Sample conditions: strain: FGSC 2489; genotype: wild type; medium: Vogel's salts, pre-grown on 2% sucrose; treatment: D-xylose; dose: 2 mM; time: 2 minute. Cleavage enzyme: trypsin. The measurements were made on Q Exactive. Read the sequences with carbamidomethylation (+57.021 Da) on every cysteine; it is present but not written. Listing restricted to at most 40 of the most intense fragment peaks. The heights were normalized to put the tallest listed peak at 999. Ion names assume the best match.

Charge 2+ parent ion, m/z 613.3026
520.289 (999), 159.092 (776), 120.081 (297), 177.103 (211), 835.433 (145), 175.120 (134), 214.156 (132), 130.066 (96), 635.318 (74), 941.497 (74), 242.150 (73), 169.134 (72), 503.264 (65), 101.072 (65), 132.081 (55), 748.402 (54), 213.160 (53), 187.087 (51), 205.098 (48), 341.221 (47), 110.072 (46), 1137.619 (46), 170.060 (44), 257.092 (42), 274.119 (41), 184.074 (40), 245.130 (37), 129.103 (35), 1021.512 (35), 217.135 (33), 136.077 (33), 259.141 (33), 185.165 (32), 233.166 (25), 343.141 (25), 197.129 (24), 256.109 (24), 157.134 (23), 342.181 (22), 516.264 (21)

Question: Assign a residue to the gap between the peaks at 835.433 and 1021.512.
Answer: Gap: 186.079 | Match: tryptophan (W) | Residue mass: 186.079

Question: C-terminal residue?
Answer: It is arginine (R).

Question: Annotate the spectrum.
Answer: immonium F at 120.081; immonium W at 159.092; y1+ at 175.120; a2+ at 177.103; b2-H2O+ at 187.087; b2+ at 205.098; int PF-CO at 217.135; int PF at 245.130; int WS-H2O at 256.109; y2-NH3+ at 259.141; int WS at 274.119; y4-NH3+ at 503.264; y4+ at 520.289; y5+ at 635.318; y6+ at 748.402; y7+ at 835.433; y8+ at 1021.512

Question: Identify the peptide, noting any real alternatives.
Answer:
  GFWSIDPFTR	0.99

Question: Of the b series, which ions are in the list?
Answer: b2.

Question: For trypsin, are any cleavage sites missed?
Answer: Missed sites: 0.

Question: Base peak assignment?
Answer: It is y4+ at m/z 520.289: the last 4 residues (PFTR), charge 1+.